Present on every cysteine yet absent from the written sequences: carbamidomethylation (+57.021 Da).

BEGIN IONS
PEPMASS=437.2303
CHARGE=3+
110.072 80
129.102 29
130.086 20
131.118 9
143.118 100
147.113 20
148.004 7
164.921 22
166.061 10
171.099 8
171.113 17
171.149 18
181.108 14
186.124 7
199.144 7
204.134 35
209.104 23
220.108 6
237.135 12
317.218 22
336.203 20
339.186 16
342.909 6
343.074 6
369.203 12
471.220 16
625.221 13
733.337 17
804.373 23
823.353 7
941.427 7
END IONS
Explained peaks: 147.113 y1 +K, 204.134 y2 +G, 317.218 y3 +L, 733.337 y7, 804.373 y8 +A, 941.427 y9 +H, 471.220 y9²⁺, 171.113 b2 +AV, 129.102 y1-H2O, 130.086 y1-NH3, 186.124 y2-H2O, 143.118 a2, 171.149 internal VV-CO, 181.108 internal HA-CO, 199.144 internal VV, 209.104 internal HA, 237.135 internal VH, 336.203 internal VVH, 110.072 immonium H
Best hit: AVVVHAGEDDLGK
How sure: confident, 99%
Alternatives: -
Chemical formula: C56H92N16O20
Calculated mass: 1308.6674 Da
Error: +1.3 ppm
Intensity explained: 80%
Backbone bonds with an ion: 7 of 12
From protein: Extracellular superoxide dismutase [Cu-Zn] (Sod3, Q08420)
Location: 184-196
Measured neutral mass: 1308.669 Da
Stretches of unproven order: A1-V2, G7-D10

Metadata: In terms of species, the sample is from Rattus norvegicus. The study defines the protein composition of scent marks deposited by female rats and compares it with voided urine and clitoral gland extracts to identify the tissue origin of scent proteins. Samples come from Brown Norway and Wistar Han laboratory females and from wild-caught females, and were analysed by label-free quantitative proteomics. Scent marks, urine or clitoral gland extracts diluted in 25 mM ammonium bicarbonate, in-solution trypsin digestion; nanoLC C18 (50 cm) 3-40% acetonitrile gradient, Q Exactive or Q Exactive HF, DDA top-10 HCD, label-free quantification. Digested with trypsin.